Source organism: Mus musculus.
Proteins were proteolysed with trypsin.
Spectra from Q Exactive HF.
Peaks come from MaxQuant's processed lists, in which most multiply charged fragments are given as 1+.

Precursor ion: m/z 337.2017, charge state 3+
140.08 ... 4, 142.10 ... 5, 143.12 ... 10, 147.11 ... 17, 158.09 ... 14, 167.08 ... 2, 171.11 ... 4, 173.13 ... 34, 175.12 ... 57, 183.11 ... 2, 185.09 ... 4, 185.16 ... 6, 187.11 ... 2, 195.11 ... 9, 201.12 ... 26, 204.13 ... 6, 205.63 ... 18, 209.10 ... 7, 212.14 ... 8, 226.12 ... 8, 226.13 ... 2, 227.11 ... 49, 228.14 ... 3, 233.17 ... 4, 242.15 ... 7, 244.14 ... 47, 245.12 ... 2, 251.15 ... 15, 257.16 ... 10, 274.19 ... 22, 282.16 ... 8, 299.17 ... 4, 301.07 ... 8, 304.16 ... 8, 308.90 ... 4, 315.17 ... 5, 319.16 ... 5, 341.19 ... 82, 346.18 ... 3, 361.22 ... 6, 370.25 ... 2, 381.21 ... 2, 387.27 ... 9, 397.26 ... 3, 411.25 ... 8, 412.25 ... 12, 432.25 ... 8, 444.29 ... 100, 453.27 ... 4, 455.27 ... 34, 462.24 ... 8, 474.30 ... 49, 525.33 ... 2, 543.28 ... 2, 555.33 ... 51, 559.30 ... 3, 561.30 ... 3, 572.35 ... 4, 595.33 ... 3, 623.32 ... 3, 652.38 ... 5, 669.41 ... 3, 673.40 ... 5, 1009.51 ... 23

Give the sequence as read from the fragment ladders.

The precursor, m/z 337.2017 with charge state 3+, has neutral mass 1008.583 Da.

With water plus a proton (19.018) as the starting point, the y ladder from the C-terminus reads:
y1 175.12: +156.10 = R
y2 274.19: +99.07 = V
y3 387.27: +113.08 = L/I
y4 444.29: +57.02 = G
y5 572.35: +128.06 = Q
y6 669.41: +97.06 = P
Last y -> MH+ (whole peptide): 340.18 = a gap, left open

Stepping through the b ions from the N-terminus, beginning from a proton (1.007):
b2 244.14: +243.13 = a mass that would fit D + K, or R + S
b3 341.19: +97.05 = P
b? 623.32: +282.13 = a gap, left open
How far from the last b ion to MH+ minus water? 368.26 = a gap, left open

From these steps alone: [243.13]PPQGLVR. L is written for L/I.

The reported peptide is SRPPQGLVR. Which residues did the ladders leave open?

The gap of 243.13 is SR, calculated 243.133.
Total: 1008.583 Da calculated, 1008.583 Da from the precursor.

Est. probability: 0.99
Interpreted peaks:
444.29  y(4)
341.19  b(3)
175.12  y(1)
555.33  y(5)-NH3
227.11  b(2)-NH3
244.14  b(2)
274.19  y(2)
158.09  y(1)-NH3
257.16  y(2)-NH3
143.12  internal GL-CO
387.27  y(3)
195.11  internal PP
226.12  internal PQ
652.38  y(6)-NH3
299.17  internal QGL
572.35  y(5)
171.11  internal GL
453.27  y(8)-NH3(2+)
623.32  b(6)
595.33  a(6)
669.41  y(6)
226.13  b(2)-H2O
370.25  y(3)-NH3